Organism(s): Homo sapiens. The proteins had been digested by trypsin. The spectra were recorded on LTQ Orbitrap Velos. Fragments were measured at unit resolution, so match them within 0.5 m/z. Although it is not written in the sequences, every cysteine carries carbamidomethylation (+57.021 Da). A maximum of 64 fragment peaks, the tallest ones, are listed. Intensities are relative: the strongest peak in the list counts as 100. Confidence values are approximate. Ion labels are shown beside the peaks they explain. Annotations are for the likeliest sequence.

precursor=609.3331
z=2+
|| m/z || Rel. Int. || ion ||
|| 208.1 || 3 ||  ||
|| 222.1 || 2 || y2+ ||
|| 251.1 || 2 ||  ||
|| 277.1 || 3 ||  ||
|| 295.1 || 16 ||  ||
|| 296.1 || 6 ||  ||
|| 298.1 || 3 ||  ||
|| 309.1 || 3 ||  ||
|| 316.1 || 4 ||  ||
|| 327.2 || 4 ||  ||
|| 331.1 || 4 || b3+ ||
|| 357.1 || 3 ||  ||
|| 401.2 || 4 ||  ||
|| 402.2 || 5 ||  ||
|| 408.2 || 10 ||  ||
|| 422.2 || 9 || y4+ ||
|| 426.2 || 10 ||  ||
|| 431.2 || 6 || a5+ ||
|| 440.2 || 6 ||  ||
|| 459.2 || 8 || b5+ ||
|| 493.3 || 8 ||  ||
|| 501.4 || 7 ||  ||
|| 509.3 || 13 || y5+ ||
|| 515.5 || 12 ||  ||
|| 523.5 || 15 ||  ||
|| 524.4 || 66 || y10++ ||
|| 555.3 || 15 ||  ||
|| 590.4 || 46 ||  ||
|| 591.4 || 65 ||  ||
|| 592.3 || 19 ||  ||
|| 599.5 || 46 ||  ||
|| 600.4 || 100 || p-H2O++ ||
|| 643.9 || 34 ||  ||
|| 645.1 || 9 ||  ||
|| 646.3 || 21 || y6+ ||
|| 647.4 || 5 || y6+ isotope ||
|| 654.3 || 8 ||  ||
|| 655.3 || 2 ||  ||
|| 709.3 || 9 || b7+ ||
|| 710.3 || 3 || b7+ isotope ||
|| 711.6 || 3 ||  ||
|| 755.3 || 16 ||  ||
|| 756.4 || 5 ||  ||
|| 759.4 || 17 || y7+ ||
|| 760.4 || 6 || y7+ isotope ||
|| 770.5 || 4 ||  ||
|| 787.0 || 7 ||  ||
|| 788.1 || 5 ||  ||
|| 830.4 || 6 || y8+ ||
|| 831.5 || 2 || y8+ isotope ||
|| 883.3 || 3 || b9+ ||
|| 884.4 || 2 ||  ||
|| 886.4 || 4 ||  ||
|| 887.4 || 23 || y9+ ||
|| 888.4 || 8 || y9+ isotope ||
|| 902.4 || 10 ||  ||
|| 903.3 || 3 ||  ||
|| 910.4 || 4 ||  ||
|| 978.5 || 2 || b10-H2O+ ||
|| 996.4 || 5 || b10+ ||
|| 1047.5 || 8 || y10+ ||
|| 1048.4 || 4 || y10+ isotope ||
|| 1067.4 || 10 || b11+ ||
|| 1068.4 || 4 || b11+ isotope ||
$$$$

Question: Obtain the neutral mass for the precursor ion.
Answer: 1216.652 Da, calculated as (m/z − 1.00728) × 2.

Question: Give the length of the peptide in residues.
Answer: 12 residues in total.

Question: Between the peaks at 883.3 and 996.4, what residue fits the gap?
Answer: A residue mass of 113.1, that of leucine or isoleucine (L/I), matches the observed gap of 113.1.

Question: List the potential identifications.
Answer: GLCGAIHSSIAK[Label:2H(4)]
ID confidence: 99%

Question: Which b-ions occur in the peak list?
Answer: b3, b5, b7, b9, b10 and b11.